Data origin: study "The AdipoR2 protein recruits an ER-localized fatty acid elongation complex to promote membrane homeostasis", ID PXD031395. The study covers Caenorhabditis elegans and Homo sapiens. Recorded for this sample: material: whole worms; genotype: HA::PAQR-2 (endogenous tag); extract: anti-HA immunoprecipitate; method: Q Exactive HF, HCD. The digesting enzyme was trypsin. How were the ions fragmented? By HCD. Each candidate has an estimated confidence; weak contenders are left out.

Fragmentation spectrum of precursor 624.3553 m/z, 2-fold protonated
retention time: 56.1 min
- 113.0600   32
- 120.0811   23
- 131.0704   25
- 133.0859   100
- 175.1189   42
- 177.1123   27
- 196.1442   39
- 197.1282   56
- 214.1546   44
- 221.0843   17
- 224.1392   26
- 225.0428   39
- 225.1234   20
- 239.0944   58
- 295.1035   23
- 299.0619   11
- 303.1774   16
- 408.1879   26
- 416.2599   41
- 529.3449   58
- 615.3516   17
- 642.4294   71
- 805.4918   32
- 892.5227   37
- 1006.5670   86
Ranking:
1. QLNSYIILQR [90%]
Formula: C56H94N16O16; Calculated mass: 1246.7034 Da; Precursor error: -5.9 ppm; Explained intensity: 51%; Backbone bonds with an ion: 8 of 9; Protein's organism: Caenorhabditis elegans; Residues whose order the peaks leave open: Q1-L2
Labelled peaks: 1006.5670 = y8; 642.4294 = y5; 529.3449 = y4; 214.1546 = a2; 175.1189 = y1; 416.2599 = y3; 892.5227 = y7; 805.4918 = y6; 224.1392 = b2-H2O; 225.1234 = b2-NH3; 615.3516 = parent-H2O^2+; 303.1774 = y2